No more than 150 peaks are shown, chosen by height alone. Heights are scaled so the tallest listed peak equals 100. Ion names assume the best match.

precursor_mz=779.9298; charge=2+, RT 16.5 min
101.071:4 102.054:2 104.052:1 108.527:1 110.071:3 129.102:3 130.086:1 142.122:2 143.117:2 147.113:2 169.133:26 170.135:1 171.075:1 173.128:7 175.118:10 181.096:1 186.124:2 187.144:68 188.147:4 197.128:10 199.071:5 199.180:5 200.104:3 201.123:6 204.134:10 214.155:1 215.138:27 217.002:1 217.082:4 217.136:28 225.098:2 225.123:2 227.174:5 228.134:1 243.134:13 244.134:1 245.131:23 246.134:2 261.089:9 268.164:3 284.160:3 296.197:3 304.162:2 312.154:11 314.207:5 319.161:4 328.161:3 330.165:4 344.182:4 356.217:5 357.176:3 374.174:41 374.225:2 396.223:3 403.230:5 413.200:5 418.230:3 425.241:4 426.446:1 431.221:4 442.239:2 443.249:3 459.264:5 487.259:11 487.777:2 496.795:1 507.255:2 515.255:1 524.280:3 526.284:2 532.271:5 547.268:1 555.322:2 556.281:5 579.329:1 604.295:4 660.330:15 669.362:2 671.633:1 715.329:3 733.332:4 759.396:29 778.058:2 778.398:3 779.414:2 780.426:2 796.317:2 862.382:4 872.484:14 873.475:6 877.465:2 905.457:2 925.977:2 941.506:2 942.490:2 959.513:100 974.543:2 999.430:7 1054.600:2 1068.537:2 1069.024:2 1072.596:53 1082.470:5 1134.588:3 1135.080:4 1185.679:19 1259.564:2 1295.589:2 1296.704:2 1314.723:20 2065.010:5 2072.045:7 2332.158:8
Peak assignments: 175.118 (y(1)); 304.162 (y(2)); 403.230 (y(3)); 532.271 (y(4)); 660.330 (y(5)); 759.396 (y(6)); 872.484 (y(7)); 959.513 (y(8)); 1072.596 (y(9)); 1185.679 (y(10)); 1314.723 (y(11)); 245.131 (b(2)); 374.174 (b(3)); 487.259 (b(4)); 941.506 (y(8)-H2O); 942.490 (y(8)-NH3); 1296.704 (y(11)-H2O); 669.362 (b(6)-H2O); 217.136 (a(2)); 459.264 (a(4)); 173.128 (int IS-CO); 199.180 (int LI-CO); 201.123 (int IS); 215.138 (int EL-CO); 225.123 (int EL-H2O); 227.174 (int LI); 228.134 (int VQ); 243.134 (int EL); 261.089 (int ME); 296.197 (int LIS-H2O); 314.207 (int LIS); 356.217 (int ELI); 357.176 (int VQE); 443.249 (int ELIS); 101.071 (Q immonium); 102.054 (E immonium); 104.052 (M immonium); 246.134 (b(2) isotope)
Peptide: LMELISLVQEVER
Probability: 0.99
Also possible: nothing close
Modifications: none; Formula: C68H119N17O22S; Calculated mass: 1557.8436 Da; Explained intensity: 60%; Precursor neutral mass: 1557.845 Da

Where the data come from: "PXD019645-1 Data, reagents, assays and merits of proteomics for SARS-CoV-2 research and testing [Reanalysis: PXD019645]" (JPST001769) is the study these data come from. Digestion was done with trypsin. Instrument of acquisition: Orbitrap Fusion Lumos.